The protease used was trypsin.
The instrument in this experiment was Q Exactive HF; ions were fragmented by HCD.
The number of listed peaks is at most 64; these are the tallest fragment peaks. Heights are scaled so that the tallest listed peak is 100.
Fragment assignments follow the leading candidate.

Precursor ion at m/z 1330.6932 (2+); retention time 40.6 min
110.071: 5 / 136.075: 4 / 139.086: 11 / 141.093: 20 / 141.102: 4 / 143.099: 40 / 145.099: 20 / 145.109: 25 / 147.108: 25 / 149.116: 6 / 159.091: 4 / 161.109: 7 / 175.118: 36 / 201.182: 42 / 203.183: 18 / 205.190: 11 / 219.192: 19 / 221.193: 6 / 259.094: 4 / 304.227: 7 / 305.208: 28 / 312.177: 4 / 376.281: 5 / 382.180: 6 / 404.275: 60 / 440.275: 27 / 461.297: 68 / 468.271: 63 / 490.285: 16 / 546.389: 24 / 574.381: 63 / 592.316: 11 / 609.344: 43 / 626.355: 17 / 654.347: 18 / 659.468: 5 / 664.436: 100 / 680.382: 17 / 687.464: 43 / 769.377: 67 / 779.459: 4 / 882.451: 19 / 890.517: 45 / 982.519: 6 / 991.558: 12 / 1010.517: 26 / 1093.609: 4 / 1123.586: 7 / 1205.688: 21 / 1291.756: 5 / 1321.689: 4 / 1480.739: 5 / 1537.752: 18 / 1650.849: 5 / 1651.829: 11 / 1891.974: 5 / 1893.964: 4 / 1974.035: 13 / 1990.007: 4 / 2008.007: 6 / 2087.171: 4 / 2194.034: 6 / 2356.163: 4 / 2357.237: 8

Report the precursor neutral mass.
2659.372 Da. Working: subtract the proton mass 1.00728 from the m/z, then multiply by 2.

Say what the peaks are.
[(110.071, "immonium H"), (136.075, "immonium Y"), (159.091, "immonium W"), (175.118, "y(1)+"), (305.208, "whole tag"), (312.177, "y(2)+"), (382.180, "y(3)-NH3+"), (440.275, "a(1)+"), (468.271, "b(1)+"), (592.316, "y(5)-NH3+"), (609.344, "y(5)+"), (626.355, "a(2)+"), (654.347, "b(2)+"), (680.382, "y(6)+"), (769.377, "b(3)+"), (882.451, "b(4)+"), (890.517, "y(8)+"), (982.519, "a(5)+"), (991.558, "y(9)+"), (1010.517, "b(5)+"), (1123.586, "b(6)+"), (1205.688, "y(11)+"), (1321.689, "prec-H2O++"), (1480.739, "y(13)+"), (1537.752, "y(14)+"), (1650.849, "y(15)+"), (1651.829, "b(11)-H2O+"), (1891.974, "y(17)+"), (1990.007, "y(18)-NH3+")]

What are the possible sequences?
[iTRAQ8plex]-YWDLQLGC[Carbamidomethyl]DTLTPIAPISHR (confidence 99%)

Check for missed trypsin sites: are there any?
Zero.

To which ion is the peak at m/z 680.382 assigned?
What appears at m/z 680.382 is y(6)+, namely the last 6 residues (APISHR), charge 1+.

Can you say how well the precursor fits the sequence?
Since the calculated m/z is 1330.6940, the error works out to -0.6 ppm.